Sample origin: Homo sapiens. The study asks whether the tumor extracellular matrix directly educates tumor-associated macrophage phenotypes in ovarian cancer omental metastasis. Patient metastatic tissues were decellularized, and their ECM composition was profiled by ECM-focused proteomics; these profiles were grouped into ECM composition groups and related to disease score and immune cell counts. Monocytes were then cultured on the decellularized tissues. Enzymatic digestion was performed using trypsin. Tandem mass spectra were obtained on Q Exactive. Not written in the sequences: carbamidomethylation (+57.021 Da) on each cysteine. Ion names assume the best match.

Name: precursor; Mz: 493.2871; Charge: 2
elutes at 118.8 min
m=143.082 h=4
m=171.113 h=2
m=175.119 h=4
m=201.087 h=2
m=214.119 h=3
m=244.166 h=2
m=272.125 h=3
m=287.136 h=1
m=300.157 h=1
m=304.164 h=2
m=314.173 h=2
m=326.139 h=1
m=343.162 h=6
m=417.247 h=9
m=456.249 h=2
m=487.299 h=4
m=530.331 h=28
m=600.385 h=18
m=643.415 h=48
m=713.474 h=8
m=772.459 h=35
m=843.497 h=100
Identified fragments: 843.497 y7; 643.415 y5; 343.162 b4; 143.082 b2; 175.119 y1; 272.125 b3; 201.087 internal AE
Rank 1: AAEARGRVR
Estimated confidence: low
Other candidates: PTSGIIGVNK (very low)
More than one sequence is compatible with the scan.